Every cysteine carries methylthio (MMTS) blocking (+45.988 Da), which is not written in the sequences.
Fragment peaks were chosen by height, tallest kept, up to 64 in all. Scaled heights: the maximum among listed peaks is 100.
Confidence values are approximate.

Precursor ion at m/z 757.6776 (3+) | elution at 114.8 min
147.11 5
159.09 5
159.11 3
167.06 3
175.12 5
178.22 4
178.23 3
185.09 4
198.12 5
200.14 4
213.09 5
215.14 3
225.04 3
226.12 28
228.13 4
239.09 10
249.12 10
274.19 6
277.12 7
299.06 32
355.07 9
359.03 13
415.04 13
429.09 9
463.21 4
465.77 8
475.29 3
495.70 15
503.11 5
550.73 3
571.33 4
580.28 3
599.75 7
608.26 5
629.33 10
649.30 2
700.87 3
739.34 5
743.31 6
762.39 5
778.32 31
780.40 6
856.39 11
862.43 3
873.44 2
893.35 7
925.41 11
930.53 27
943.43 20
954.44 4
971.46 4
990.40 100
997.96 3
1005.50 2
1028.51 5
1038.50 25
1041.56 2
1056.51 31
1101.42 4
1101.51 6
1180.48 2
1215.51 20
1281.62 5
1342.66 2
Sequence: FEGSQGHISIPQPDCPEEVR
ID confidence: 0.99
Modifications: only the fixed ones; Elemental formula: C96H147N27O33S2; Calculated mass: 2270.0096 Da; Bond coverage: 11 of 19; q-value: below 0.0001; Source protein: RNA polymerase II elongation factor ELL (Ell, O08856); Protein positions: 56-75; Organism: Mus musculus; Measured neutral mass: 2270.011 Da; Order not shown by the fragments: F1-E2, G3-H7, P11-Q12, P16-E18
Identified fragments: 175.12 = y1, 185.09 = int(PD-CO), 198.12 = int(PQ-CO), 213.09 = int(PD), 226.12 = int(PQ), 249.12 = a2, 274.19 = y2, 277.12 = b2, 463.21 = b9-H2O++, 495.70 = y8++, 550.73 = y9-H2O++, 599.75 = y10-NH3++, 608.26 = y10++, 629.33 = y5, 743.31 = b7, 778.32 = y6, 856.39 = b8, 893.35 = y7, 925.41 = b9-H2O, 943.43 = b9, 990.40 = y8, 997.96 = y18++, 1028.51 = a10, 1038.50 = b10-H2O, 1056.51 = b10, 1215.51 = y10, 1281.62 = b12

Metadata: The specimen is from Mus musculus. The sample: strain: TSGFP trophoblast stem cell line; material: trophoblast stem cells; genotype: Tbl1x-3xFlag overexpression; treatment: PD0325901; dose: 3 µM; extract: anti-FLAG co-immunoprecipitation of nuclear extract, on-bead digest; method: Orbitrap Fusion Lumos. Digest: trypsin. Fragmented using HCD.